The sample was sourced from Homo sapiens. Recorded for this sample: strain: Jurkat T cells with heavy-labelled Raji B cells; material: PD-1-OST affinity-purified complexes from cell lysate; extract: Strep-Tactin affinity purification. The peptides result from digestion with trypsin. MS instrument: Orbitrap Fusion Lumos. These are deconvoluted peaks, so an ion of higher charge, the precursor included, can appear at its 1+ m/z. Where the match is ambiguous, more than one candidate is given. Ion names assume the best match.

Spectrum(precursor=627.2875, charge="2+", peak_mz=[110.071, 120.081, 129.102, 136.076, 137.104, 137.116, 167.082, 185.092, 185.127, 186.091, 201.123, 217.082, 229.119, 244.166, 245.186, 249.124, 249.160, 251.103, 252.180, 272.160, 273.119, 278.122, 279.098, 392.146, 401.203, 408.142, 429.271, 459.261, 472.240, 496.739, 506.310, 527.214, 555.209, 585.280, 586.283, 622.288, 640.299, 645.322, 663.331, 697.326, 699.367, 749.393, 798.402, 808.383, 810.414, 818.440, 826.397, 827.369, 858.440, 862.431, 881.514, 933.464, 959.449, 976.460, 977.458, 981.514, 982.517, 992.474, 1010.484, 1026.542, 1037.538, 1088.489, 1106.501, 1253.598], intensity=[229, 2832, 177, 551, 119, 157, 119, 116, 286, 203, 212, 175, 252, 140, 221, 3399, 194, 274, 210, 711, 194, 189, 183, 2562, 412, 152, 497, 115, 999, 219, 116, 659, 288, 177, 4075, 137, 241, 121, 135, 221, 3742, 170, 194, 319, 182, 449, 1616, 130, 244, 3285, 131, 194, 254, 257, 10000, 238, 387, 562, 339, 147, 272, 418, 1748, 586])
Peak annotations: Imm-F 120.081 | Imm-Y 136.076 | y1 185.127 | internal ES 217.082 | a2 249.124 | internal DY-CO 251.103 | y2 272.160 | internal DY 279.098 | b3 392.146 | y3 401.203 | internal EDY 408.142 | y4 472.240 | a4 527.214 | b4 555.209 | y5 586.283 | y6 699.367 | y7 862.431 | y8-H2O 959.449 | y8 977.458 | y9-H2O 1088.489 | y9 1106.501
Proposed peptide: FEDYLNAESR(+10.01) (prob. 99%)
Mods: a heavy SILAC label on R10
Molecular formula: C48[13C]6H78N10[15N]4O20
Mass error: +0.4 ppm
Matched intensity: 77%
Bonds covered: 9 of 9
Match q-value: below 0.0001
Source protein: Septin-7 (SEPTIN7, Q16181)
Location: 138-147
Protein's organism: Homo sapiens
Measured neutral mass: 1252.560 Da
Order taken from the database: none